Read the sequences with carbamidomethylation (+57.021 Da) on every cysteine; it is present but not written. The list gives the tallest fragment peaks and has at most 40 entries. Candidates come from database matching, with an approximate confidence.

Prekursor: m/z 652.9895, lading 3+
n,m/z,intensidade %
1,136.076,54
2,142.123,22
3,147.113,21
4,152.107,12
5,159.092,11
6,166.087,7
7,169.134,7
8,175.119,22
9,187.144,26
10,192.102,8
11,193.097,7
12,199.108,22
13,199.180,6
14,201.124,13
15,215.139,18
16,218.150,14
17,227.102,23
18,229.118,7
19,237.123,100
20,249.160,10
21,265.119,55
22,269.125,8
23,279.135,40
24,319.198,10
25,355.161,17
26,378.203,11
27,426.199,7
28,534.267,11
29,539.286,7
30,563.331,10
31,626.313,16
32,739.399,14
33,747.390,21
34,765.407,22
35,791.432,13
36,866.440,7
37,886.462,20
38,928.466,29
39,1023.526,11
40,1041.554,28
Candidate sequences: {"LTPEQAMYHFLSGYTAK": "99%"}
Monoisotopic mass: 1955.9451 Da | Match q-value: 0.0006
Fragment annotation: 136.08: Y immonium, 147.11: y1, 187.14: a2, 201.12: y2-NH3, 215.14: b2, 218.15: y2, 319.20: y3, 355.16: internal PEQ, 426.20: internal PEQA, 539.29: y5, 626.31: y6, 739.40: y7, 886.46: y8, 1023.53: y9

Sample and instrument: Proteins were proteolysed with trypsin. Mass spectrometer Q Exactive, fragmentation HCD.